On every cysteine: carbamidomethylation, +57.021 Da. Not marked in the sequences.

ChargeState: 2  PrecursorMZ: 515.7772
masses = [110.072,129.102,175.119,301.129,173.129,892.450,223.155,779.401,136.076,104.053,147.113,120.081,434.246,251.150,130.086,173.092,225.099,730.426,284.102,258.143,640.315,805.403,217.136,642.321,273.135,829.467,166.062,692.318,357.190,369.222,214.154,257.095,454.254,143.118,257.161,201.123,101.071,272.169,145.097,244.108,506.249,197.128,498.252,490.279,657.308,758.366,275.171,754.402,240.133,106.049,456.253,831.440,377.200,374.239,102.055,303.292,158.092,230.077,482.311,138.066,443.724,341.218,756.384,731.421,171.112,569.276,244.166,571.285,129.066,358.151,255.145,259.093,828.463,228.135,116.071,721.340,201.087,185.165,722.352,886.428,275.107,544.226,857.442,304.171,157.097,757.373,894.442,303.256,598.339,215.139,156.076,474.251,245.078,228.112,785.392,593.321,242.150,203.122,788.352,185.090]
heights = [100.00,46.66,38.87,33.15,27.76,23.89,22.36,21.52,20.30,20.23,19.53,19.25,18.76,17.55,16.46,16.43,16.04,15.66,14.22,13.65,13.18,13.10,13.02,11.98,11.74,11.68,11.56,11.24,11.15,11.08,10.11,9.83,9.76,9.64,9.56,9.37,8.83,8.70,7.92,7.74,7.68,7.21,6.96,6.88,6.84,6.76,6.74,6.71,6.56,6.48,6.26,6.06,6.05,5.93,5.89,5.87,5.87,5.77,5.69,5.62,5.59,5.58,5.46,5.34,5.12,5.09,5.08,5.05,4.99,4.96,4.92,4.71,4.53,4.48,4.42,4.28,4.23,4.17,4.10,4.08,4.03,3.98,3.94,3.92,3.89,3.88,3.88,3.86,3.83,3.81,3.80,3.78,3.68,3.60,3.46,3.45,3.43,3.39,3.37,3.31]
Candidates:
1. YHGWIVQK (confident)
Elemental formula: C50H71N13O11 | Bond coverage: 7 of 7 | Protein: Glycolipid transfer protein (GLTP, Q9NZD2)
Peak labels: y1 (147.113), y2 (275.171), y3 (374.239), y4++ (244.166), y6 (730.426), y7++ (434.246), b2 (301.129), b3 (358.151), b4 (544.226), b5 (657.308), b6 (756.384), y1-H2O (129.102), y1-NH3 (130.086), y2-H2O (257.161), y2-NH3 (258.143), a2 (273.135), int IVQ (341.218), int GWI (357.190), imm Q (101.071), imm H (110.072), imm Y (136.076)
Further peaks fit a co-eluting peptide: HSISMPAMR (2+), giving y1 (175.119), b2 (225.099), y3 (377.200), y4 (474.251), y6 (692.318), y7 (805.403)

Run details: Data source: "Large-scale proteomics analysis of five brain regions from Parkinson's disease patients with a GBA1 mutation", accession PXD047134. The sample was taken from Homo sapiens. Experimental condition: material: brain tissue; clinical group: control. The protease here was trypsin. The instrument was Q Exactive HF, and the fragmentation method was HCD.